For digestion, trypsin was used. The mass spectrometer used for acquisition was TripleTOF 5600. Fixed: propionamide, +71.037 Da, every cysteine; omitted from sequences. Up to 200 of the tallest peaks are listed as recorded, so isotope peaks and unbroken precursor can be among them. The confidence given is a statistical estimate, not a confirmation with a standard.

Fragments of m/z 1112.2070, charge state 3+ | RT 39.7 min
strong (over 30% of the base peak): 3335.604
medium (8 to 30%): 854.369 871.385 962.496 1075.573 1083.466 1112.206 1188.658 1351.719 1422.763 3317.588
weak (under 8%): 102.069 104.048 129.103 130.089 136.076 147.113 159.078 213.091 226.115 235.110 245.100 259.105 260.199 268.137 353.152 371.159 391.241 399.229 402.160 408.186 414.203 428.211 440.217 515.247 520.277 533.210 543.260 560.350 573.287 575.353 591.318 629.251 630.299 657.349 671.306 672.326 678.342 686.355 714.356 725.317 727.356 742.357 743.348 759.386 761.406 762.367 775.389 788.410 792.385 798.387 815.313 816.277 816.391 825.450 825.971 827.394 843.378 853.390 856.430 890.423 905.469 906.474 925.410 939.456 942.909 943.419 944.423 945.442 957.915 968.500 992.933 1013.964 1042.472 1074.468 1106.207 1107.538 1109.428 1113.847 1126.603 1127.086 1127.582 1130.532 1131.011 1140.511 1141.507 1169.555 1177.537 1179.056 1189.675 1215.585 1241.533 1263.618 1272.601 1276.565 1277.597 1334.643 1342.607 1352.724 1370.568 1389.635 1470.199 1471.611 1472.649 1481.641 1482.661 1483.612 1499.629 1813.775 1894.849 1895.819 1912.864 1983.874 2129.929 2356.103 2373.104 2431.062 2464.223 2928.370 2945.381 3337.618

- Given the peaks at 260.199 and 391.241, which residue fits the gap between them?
  The spacing of 131.042 matches methionine (M), whose residue mass is 131.040.

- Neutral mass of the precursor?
  It is 3333.599 Da, since (m/z − 1.00728) × 3 gives that value.

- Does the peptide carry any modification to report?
  Modifications to report: none.

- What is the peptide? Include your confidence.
  QREEQAEPDGTEEADKVAYLLGLNSAEMLK
Certainty: 99%

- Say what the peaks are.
  129.103 y1-H2O+, 136.076 imm Y, 147.113 y1+, 260.199 y2+, 268.137 b2-NH3+, 391.241 y3+, 402.160 NSAE internal, 414.203 b3+, 520.277 y4+, 543.260 b4+, 591.318 y5+, 671.306 b5+, 678.342 y6+, 725.317 b6-NH3+, 742.357 b6+, 761.406 y14++, 792.385 y7+, 825.450 y15++, 853.390 b7-H2O+, 854.369 b7-NH3+, 871.385 b7+, 905.469 y8+, 906.474 y8+ M+1, 962.496 y9+, 1075.573 y10+, 1083.466 b9+, 1106.207 prec-H2O+++, 1112.206 prec+++, 1130.532 b20++, 1188.658 y11+, 1215.585 b22++, 1241.533 b11+, 1263.618 b23-NH3++, 1351.719 y12+, 1352.724 y12+ M+1, 1370.568 b12+, 1422.763 y13+, 1499.629 b13+, 1813.775 b16+, 1894.849 b17-H2O+, 1895.819 b17-NH3+, 1912.864 b17+, 1983.874 b18+, 2129.929 b19-NH3+, 2356.103 b21-NH3+, 2373.104 b21+, 2464.223 y23+

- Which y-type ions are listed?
  y1, y2, y3, y4, y5, y6, y7, y8, y9, y10, y11, y12, y13, y14, y15 and y23.